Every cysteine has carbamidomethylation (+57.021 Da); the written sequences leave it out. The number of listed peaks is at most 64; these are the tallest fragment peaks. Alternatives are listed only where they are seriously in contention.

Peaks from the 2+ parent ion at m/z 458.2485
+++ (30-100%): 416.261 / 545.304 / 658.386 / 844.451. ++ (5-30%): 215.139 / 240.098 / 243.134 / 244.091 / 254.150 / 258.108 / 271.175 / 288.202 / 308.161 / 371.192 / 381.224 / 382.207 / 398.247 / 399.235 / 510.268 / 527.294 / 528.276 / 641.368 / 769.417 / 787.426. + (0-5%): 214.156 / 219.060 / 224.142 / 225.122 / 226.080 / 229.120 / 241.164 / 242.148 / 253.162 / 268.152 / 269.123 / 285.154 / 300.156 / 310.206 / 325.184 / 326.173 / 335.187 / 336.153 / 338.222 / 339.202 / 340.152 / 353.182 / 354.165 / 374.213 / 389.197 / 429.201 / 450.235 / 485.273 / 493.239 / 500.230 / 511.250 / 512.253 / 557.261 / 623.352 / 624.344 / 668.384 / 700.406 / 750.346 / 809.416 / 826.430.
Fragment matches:
ion	m/z
y2	288.202
y3	416.261
y4	545.304
y5	658.386
y6	787.426
b2	258.108
b3	371.192
b4	500.230
y2-NH3	271.175
y3-H2O	398.247
y3-NH3	399.235
y4-H2O	527.294
y4-NH3	528.276
y6-H2O	769.417
b2-H2O	240.098
b3-H2O	353.182
b3-NH3	354.165
internal QL-CO	214.156
internal EL-CO	215.139
internal EL-H2O	225.122
internal QL	242.148
internal EL	243.134
Best match: QELEQLR - 0.50; QELEQIR - 0.50
I/L variants: identical fragment masses.

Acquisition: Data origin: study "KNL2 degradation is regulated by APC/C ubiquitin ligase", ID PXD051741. Taxonomy: Arabidopsis thaliana. The sample: extract: IgG bead affinity purification, in-gel tryptic digest. Cleaved with trypsin. Instrument = maXis.